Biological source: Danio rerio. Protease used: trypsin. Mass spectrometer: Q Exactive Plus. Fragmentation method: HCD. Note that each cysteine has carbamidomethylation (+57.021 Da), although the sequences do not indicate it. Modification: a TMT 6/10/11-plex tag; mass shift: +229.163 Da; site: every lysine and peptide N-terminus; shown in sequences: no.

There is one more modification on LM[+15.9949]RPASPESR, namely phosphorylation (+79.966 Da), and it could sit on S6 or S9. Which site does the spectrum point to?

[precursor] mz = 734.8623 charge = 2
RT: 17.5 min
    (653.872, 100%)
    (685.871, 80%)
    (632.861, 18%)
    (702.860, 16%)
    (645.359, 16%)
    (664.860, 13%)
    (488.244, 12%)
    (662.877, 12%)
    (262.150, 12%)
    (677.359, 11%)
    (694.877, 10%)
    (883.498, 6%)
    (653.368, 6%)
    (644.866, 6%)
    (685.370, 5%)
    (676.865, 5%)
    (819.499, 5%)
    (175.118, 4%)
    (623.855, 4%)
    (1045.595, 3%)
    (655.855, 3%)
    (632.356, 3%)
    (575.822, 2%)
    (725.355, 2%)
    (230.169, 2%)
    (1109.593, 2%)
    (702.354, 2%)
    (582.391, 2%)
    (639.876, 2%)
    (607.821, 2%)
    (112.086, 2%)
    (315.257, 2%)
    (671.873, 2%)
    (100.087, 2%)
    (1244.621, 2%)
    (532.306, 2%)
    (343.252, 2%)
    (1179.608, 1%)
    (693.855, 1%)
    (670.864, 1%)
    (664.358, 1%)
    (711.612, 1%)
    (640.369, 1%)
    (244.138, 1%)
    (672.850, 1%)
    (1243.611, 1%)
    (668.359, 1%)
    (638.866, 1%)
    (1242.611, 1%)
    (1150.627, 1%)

S6, not S9, is consistent with y2 at 262.150 and y4 at 488.244. Modified at S6: LM[+15.9949]RPAS[+79.9663]PESR.

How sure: secure, 99%
Fragment ions: 112.09 is immonium R-NH3, 175.12 is y1, 230.17 is tag ion, 244.14 is y2-H2O, 262.15 is y2, 315.26 is a1, 343.25 is b1, 488.24 is y4, 582.39 is b3-CH4SO, 685.87 is precursor-H3PO4++, 702.86 is precursor-CH4SO++, 725.36 is y7-H3PO4, 883.50 is b6-H3PO4, 1109.59 is b8-H3PO4